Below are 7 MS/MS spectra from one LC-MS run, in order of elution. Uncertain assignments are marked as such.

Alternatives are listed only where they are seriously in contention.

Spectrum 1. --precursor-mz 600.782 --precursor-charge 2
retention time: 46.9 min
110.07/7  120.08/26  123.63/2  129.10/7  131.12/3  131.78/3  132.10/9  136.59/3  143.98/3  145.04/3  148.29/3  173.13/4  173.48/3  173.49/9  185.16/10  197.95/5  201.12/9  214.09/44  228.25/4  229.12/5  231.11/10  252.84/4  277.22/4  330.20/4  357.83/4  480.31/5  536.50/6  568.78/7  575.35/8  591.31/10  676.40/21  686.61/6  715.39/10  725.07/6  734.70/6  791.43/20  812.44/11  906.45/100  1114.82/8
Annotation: 120.08 is immonium F | 132.10 is y1 | 173.13 is SI-CO internal | 201.12 is SI internal | 231.11 is b2-CH4SO | 568.78 is prec-CH4SO++ | 575.35 is y5 | 676.40 is y6 | 791.43 is y7 | 906.45 is y8
Best candidate: FM(+15.99)DDTSRSII (0.99)
Theoretical neutral mass: 1199.5492 Da
Bond coverage: 5 of 9
Residues whose order the peaks leave open: F1-M2, S6-I9

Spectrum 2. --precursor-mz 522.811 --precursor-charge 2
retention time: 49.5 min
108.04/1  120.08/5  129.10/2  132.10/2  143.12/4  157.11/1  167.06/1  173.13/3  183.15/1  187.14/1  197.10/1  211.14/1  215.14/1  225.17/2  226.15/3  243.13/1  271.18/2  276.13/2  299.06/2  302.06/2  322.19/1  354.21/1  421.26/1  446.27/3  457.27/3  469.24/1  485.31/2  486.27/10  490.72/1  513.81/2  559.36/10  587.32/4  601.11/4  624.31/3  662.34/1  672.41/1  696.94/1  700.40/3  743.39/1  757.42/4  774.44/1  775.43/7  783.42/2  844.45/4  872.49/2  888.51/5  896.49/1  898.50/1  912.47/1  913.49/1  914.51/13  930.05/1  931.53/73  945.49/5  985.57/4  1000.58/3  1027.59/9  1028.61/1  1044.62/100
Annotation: none made
Best candidate: unassigned

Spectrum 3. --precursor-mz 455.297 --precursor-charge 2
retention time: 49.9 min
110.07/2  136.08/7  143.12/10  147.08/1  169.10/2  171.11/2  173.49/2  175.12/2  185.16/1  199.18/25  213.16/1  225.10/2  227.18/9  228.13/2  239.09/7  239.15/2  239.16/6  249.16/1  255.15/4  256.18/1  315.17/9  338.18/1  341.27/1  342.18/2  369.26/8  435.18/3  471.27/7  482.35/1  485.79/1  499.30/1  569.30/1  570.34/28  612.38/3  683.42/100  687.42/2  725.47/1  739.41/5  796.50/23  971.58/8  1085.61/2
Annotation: 147.08 is y2 | 169.10 is PA internal | 185.16 is LV-CO internal | 199.18 is a2 | 213.16 is LV internal | 227.18 is b2 | 256.18 is VR internal | 315.17 is y4 | 369.26 is LVR internal | 471.27 is y5 | 482.35 is LLVR internal | 570.34 is y6 | 683.42 is y7 | 796.50 is y8
Best candidate: LLLVRPAGA (0.98)
Theoretical neutral mass: 908.5807 Da
Bond coverage: 6 of 8
Residues whose order the peaks leave open: P6-A7, G8-A9

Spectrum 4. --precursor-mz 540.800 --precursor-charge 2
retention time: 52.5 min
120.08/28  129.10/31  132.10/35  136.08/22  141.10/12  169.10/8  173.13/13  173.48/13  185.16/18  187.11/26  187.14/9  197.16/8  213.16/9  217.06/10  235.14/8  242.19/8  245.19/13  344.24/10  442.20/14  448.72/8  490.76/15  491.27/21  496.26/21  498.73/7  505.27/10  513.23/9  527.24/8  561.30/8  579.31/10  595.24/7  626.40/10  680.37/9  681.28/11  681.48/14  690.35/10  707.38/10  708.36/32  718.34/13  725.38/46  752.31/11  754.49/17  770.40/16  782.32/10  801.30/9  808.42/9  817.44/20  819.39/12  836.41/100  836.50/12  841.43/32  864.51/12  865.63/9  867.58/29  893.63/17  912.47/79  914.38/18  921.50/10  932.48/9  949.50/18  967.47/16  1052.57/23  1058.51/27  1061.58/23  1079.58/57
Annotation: 132.10 is y1 | 136.08 is immonium Y | 242.19 is b2 | 245.19 is y2 | 561.30 is b5-H2O | 579.31 is b5 | 690.35 is b6-H2O | 708.36 is b6 | 808.42 is a7 | 819.39 is b7-NH3 | 836.41 is b7 | 921.50 is a8 | 932.48 is b8-NH3 | 949.50 is b8
Best candidate: KLYSSEQLL (0.99)
Theoretical neutral mass: 1079.5863 Da
Bond coverage: 5 of 8
Residues whose order the peaks leave open: K1-L2, Y3-S5
Probable second peptide in the scan: VLLKARLVPA, charge 2, m/z 540.37; its peaks: 187.11 is y2 | 213.16 is b2 | 626.40 is y6 | 681.48 is b6 | 754.49 is y7 | 867.58 is y8 | 893.63 is b8

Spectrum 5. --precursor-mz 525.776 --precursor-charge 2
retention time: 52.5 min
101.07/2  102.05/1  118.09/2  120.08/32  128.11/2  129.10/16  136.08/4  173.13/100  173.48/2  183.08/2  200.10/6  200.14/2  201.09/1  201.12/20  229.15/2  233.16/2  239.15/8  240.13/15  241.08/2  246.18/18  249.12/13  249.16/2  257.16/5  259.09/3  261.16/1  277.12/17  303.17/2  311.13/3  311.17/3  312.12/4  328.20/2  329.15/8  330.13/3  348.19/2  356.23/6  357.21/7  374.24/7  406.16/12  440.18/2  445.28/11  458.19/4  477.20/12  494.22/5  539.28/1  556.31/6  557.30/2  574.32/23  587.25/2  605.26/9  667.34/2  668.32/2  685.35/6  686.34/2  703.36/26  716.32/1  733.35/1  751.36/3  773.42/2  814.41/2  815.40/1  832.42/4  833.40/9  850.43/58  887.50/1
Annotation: 101.07 is immonium Q | 102.05 is immonium E | 118.09 is y1 | 120.08 is immonium F | 173.13 is a2 | 183.08 is EA-H2O internal | 200.10 is AQ internal | 201.09 is EA internal | 201.12 is b2 | 229.15 is y2-NH3 | 233.16 is LF-CO internal | 241.08 is EE-H2O internal | 246.18 is y2 | 249.12 is FE-CO internal | 257.16 is QK internal | 259.09 is EE internal | 261.16 is LF internal | 277.12 is FE internal | 311.13 is EAQ-H2O internal | 312.12 is EEA-H2O internal | 328.20 is AQK internal | 329.15 is EAQ internal | 330.13 is EEA internal | 348.19 is b3 | 356.23 is y3-H2O | 357.21 is y3-NH3 | 374.24 is y3 | 406.16 is FEE internal | 445.28 is y4 | 458.19 is EEAQ internal | 477.20 is FEEA internal | 556.31 is y5-H2O | 557.30 is y5-NH3 | 574.32 is y5 | 685.35 is y6-H2O | 703.36 is y6 | 832.42 is y7-H2O | 833.40 is y7-NH3 | 850.43 is y7
Best candidate: SLFEEAQKV (0.99)
Theoretical neutral mass: 1049.5393 Da
Bond coverage: 7 of 8
Residues whose order the peaks leave open: S1-L2

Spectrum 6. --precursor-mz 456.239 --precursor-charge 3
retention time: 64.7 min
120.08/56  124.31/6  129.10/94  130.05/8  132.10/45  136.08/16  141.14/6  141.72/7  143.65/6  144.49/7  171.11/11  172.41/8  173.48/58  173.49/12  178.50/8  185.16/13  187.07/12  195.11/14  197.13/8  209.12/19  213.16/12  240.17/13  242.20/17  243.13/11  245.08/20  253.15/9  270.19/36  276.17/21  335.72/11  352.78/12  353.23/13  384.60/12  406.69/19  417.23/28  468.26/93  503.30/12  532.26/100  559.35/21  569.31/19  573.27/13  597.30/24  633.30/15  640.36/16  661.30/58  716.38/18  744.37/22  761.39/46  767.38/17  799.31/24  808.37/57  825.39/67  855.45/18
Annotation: 120.08 is immonium F | 132.10 is y1 | 209.12 is b3++ | 242.20 is a2 | 243.13 is y2-H2O | 270.19 is b2 | 353.23 is b3-CH4SO | 417.23 is b3 | 468.26 is b4-CH4SO | 532.26 is b4 | 559.35 is y5 | 597.30 is b5-CH4SO | 633.30 is a5 | 661.30 is b5 | 744.37 is b6-CH4SO | 808.37 is b6
Best candidate: RLM(+15.99)DEFKIGEL (0.99)
Theoretical neutral mass: 1365.6962 Da
Bond coverage: 6 of 10
Residues whose order the peaks leave open: R1-L2, K7-E10

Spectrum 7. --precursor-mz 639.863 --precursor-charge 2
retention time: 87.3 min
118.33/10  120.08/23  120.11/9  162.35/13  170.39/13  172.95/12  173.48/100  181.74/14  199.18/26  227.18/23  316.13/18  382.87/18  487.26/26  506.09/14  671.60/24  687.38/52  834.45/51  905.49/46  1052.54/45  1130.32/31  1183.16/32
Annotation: 120.08 is immonium F | 199.18 is a2 | 227.18 is b2 | 487.26 is y5 | 687.38 is y7 | 834.45 is y8 | 905.49 is y9 | 1052.54 is y10
Best candidate: LLFAFSLPGSRA (0.90)
Theoretical neutral mass: 1277.7132 Da
Bond coverage: 5 of 11
Residues whose order the peaks leave open: S6-L7, P8-A12

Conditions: Organism(s): Homo sapiens. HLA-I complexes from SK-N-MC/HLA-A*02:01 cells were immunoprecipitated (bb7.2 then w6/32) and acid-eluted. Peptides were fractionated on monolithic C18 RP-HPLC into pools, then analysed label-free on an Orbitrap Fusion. The sample: run type: fraction series; strain: SK-N-MC expressing HLA-A*02:01; material: cells; health: Ewing sarcoma; treatment: untreated; extract: HLA class I peptides (bb7.2 immunoprecipitation); fraction: 9. Was there a digestion step? No, the peptides were measured without protease treatment. Instrument = Orbitrap Fusion.